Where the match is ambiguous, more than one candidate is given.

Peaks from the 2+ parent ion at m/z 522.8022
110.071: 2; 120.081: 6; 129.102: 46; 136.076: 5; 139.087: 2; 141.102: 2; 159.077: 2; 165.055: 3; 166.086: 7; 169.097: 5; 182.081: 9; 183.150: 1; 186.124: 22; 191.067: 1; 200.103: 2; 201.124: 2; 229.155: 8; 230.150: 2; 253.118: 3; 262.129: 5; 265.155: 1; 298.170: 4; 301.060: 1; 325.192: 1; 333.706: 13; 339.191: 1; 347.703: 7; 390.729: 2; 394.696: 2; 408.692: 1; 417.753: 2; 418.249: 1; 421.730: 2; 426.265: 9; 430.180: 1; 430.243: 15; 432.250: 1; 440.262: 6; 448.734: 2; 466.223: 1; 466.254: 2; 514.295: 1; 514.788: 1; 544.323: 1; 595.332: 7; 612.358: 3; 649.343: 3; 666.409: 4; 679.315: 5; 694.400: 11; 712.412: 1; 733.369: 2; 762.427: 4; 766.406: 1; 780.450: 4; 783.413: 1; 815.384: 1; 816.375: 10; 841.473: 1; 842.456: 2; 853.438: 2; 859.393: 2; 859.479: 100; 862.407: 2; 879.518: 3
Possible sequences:
1) GKPIRNNVF [confident, 99%]
Mods: none; Theoretical neutral mass: 1043.5876 Da; Precursor mass error: +2.1 ppm; Bond coverage: 6 of 8; From protein: PDZ and LIM domain protein 5 (PDLIM5, Q96HC4); Species: Homo sapiens; Neutral mass: 1043.590 Da; Stretches of unproven order: G1-K2, R5-N6
Assigned peaks: immonium F 120.08 | y1+ 166.09 | b2-NH3+ 169.10 | b2+ 186.12 | y2+ 265.16 | b6-NH3++ 325.19 | b6++ 333.71 | b7++ 390.73 | y7-NH3++ 421.73 | y7++ 430.24 | b8++ 440.26 | int. PIRNN 595.33 | y5+ 649.34 | b6+ 666.41 | int. PIRNNV 694.40 | y6+ 762.43 | b7+ 780.45 | y7-NH3+ 842.46 | y7+ 859.48 | b8+ 879.52

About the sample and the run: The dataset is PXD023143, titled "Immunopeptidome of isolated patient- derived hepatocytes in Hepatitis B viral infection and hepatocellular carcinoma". Organism(s): Homo sapiens. Recorded for this sample: extract: HLA-I bound peptides (immunoprecipitation). Keep in mind that nobody digested this sample with a protease before measuring it. Which instrument and fragmentation? Orbitrap Fusion Lumos and HCD.